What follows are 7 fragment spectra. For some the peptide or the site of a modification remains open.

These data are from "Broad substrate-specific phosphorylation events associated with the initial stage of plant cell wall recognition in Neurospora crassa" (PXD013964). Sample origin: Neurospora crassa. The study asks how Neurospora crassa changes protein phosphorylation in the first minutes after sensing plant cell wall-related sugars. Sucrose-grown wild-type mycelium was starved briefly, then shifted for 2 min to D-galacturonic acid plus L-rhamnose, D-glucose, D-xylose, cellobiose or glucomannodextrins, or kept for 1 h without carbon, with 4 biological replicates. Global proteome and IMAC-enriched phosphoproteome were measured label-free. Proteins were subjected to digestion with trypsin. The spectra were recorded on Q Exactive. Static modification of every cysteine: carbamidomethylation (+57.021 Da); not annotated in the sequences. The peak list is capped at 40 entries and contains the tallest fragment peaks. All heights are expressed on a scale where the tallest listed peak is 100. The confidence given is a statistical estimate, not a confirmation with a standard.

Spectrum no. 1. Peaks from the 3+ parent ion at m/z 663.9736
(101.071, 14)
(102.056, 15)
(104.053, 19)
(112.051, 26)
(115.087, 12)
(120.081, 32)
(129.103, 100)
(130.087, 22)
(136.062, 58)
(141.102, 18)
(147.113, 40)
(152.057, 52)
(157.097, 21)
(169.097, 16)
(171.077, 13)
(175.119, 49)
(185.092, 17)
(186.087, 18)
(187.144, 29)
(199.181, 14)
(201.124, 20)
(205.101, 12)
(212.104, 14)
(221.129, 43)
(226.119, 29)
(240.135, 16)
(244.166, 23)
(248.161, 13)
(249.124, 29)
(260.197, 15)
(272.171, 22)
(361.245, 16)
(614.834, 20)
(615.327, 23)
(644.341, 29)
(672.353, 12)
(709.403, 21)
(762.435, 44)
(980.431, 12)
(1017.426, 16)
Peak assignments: 147.113 [y1 +K]; 248.161 [y2 +T]; 361.245 [y3 +L]; 762.435 [y8]; 129.103 [y1-H2O]; 130.087 [y1-NH3]; 1017.426 [b10-H3PO4]; 101.071 [imm. Q]
Best match: GRTSQS(ph)TSDDIGSGSILTK - 25%; GRTS(ph)QSTSDDIGSGSILTK - 20%; GRTSQSTS(ph)DDIGSGSILTK - 20%; GRTSQST(ph)SDDIGSGSILTK - 10%; something unlisted - 25%
Precursor neutral mass: 1988.899 Da

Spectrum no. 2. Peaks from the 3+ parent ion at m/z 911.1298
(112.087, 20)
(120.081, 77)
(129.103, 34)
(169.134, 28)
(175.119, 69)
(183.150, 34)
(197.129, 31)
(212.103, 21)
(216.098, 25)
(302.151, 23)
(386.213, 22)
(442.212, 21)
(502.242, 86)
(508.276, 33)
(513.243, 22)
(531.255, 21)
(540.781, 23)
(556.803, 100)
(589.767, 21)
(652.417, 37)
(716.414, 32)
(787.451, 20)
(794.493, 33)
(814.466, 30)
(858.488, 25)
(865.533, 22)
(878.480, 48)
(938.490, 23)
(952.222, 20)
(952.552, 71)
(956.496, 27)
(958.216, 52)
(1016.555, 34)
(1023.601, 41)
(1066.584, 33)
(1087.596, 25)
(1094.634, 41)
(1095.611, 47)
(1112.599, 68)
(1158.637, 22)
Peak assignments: 175.119 [y1 +R]; 508.276 [y9(2+)]; 1112.599 [y10 +P]; 556.803 [y10(2+)]; 1066.584 [y20(2+)]; 502.242 [b4-H3PO4]; 589.767 [b10-H2O(2+)]; 112.087 [imm. R-NH3]; 120.081 [imm. F]
Best match: RFES(ph)PVVETAVNPLPPPSANAFRR - 60%; something unlisted - 40%
Precursor neutral mass: 2730.368 Da

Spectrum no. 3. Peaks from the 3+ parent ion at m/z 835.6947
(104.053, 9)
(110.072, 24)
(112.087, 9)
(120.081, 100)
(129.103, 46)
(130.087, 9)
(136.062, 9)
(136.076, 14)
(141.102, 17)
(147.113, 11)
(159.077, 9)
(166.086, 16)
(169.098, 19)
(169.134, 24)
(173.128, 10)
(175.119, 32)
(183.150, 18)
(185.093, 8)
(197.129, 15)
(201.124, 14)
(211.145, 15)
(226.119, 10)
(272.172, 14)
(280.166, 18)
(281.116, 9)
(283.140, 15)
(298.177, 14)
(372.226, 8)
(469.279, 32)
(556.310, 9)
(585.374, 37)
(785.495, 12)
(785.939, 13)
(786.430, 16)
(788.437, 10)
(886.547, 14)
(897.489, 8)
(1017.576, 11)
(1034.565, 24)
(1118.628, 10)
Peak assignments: 166.086 [y1 +F]; 281.116 [y2 +D]; 185.093 [b4-NH3(2+)]; 120.081 [imm. F]
Best match: KADADAEVAKNENGGDFTFDEDF - 60%; something unlisted - 40%
Precursor neutral mass: 2504.062 Da

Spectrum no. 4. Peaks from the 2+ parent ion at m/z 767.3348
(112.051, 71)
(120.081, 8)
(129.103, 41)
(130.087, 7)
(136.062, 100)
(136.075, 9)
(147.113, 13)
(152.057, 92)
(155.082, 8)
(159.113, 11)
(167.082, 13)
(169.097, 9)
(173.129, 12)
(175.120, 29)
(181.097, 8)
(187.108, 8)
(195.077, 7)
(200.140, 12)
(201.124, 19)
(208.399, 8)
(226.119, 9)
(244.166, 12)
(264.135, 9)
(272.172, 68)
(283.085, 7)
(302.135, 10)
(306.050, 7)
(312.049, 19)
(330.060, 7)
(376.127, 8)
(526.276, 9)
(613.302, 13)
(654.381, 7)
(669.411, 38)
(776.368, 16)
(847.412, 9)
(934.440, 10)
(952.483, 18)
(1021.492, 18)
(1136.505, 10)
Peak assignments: 175.120 [y1 +R]; 272.172 [y2 +P]; 201.124 [b2 +IS]; 526.276 [y5-H3PO4]; 613.302 [y6-H3PO4]; 776.368 [y7-H3PO4]; 847.412 [y8-H3PO4]; 934.440 [y9-H3PO4]; 1136.505 [y11-H3PO4]; 173.129 [a2]; 302.135 [int. SVD]; 136.075 [imm. Y]
Best match: ISVDSSAYSANS(ph)PR - 95%
Precursor neutral mass: 1532.655 Da

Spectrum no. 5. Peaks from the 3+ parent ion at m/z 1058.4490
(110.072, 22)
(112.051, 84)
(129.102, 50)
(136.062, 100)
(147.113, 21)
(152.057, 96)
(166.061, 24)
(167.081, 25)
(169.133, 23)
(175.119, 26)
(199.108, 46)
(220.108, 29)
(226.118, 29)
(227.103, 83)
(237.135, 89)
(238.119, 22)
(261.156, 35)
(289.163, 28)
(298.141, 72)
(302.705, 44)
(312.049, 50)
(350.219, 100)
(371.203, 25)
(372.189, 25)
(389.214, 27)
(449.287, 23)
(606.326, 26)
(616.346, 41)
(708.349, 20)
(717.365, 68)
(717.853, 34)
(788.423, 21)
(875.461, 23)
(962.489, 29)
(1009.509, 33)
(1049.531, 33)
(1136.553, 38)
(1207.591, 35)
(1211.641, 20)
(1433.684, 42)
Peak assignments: 147.113 [y1 +K]; 261.156 [y2 +N]; 389.214 [y3 +Q]; 616.346 [y6 +GGI]; 788.423 [y8 +AT]; 875.461 [y9 +S]; 962.489 [y10 +S]; 1049.531 [y11 +S]; 1136.553 [y12 +S]; 1207.591 [y13 +A]; 1433.684 [y15 +PE]; 237.135 [b2 +VH]; 350.219 [b3 +L]; 449.287 [b4 +V]; 129.102 [y1-H2O]; 371.203 [y3-H2O]; 372.189 [y3-NH3]; 708.349 [y15-H2O(2+)]; 298.141 [int. APE]; 110.072 [imm. H]
Best match: VHLVGDSNS(ph)NSGSAS(ph)PAPEASSSSATGGIQNK - 20%; VHLVGDS(ph)NSNSGSAS(ph)PAPEASSSSATGGIQNK - 15%; VHLVGDSNSNS(ph)GSAS(ph)PAPEASSSSATGGIQNK - 15%; VHLVGDSNSNSGS(ph)AS(ph)PAPEASSSSATGGIQNK - 10%; something unlisted - 40%
Precursor neutral mass: 3172.325 Da

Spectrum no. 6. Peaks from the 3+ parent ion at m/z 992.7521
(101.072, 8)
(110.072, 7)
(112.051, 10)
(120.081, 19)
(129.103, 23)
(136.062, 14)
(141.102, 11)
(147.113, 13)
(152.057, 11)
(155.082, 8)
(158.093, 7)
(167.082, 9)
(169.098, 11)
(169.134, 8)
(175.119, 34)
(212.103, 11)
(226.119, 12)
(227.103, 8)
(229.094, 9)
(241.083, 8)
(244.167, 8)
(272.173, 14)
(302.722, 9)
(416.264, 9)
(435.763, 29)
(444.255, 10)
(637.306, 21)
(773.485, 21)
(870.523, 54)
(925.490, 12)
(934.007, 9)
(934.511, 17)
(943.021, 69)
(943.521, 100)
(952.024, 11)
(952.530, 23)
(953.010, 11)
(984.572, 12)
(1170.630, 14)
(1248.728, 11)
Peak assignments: 175.119 [y1 +R]; 416.264 [y3 +QI]; 870.523 [y7]; 435.763 [y7(2+)]; 984.572 [y8 +N]; 1170.630 [y10 +GE]; 229.094 [b2 +NN]; 158.093 [y1-NH3]; 212.103 [int. GGP]; 101.072 [imm. Q]; 120.081 [imm. F]
Best match: NNNDNNNNDDGGPNS(ph)GLGENPPFLQIR - 60%; something unlisted - 40%
Precursor neutral mass: 2975.234 Da

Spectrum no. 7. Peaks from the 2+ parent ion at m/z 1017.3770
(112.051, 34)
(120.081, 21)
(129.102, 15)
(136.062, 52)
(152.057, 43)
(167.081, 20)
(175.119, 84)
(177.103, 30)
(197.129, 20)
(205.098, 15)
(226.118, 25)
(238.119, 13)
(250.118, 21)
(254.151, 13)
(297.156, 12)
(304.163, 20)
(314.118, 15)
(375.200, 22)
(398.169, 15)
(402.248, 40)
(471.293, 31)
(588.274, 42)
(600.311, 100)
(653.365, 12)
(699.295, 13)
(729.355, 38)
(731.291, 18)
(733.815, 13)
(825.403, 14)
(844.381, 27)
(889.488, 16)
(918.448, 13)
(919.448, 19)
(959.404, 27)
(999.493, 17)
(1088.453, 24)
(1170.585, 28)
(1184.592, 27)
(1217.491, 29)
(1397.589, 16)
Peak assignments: 175.119 [y1 +R]; 304.163 [y2 +E]; 375.200 [y3 +A]; 600.311 [y5 +PQ]; 729.355 [y6 +E]; 844.381 [y7 +D]; 959.404 [y8 +D]; 1088.453 [y9 +E]; 1217.491 [y10 +E]; 731.291 [y12(2+) +PM(ox)]; 205.098 [b2 +GF]; 1397.589 [y12-CH4SO]; 699.295 [y12-CH4SO(2+)]; 177.103 [a2]; 226.118 [int. PQ]; 297.156 [int. PQA]; 120.081 [imm. F]
Best match: GFSNS(ph)PM(ox)EEDDEPQAER - 95%; GFS(ph)NSPM(ox)EEDDEPQAER - 5%
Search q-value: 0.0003
Precursor neutral mass: 2032.739 Da